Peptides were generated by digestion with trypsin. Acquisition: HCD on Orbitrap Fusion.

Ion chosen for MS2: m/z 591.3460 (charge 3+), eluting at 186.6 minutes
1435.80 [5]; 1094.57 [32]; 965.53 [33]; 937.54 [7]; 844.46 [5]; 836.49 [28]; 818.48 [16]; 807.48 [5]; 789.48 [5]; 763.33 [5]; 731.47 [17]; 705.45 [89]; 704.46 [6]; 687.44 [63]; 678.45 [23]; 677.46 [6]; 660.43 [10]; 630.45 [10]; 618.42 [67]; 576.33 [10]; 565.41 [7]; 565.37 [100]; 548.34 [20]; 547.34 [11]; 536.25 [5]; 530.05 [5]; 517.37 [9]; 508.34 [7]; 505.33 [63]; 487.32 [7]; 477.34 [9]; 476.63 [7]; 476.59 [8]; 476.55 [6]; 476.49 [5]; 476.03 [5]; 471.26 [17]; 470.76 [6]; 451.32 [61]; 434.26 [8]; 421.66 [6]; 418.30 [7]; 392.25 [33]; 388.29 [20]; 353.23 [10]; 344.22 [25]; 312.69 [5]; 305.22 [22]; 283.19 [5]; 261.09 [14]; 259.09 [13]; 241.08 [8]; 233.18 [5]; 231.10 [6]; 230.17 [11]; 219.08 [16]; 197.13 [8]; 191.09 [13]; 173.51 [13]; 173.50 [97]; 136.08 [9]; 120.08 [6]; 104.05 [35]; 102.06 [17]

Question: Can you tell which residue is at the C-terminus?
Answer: Lysine [K].

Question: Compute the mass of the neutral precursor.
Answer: The calculation (m/z − 1.00728) × 3 returns 1771.016 Da.

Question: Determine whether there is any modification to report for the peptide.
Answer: Yes, the peptide has a TMTpro tag on the N-terminus and a TMTpro tag on K10.

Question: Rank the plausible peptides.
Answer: [+304.2071]-SLISMEEINK[+304.2071] (strong)

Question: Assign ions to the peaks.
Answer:
* 102.06 = imm E
* 104.05 = imm M
* 191.09 = int SM-CO
* 219.08 = int SM
* 231.10 = int EE-CO
* 241.08 = int EE-H2O
* 259.09 = int EE
* 261.09 = int ME
* 283.19 = y(2)++
* 305.22 = tag ion
* 392.25 = b(1)+
* 451.32 = y(1)+
* 477.34 = a(2)+
* 487.32 = b(2)-H2O+
* 505.33 = b(2)+
* 548.34 = y(2)-NH3+
* 565.37 = y(2)+
* 618.42 = b(3)+
* 677.46 = a(4)+
* 678.45 = y(3)+
* 687.44 = b(4)-H2O+
* 705.45 = b(4)+
* 789.48 = y(4)-H2O+
* 818.48 = b(5)-H2O+
* 836.49 = b(5)+
* 937.54 = a(6)+
* 965.53 = b(6)+
* 1094.57 = b(7)+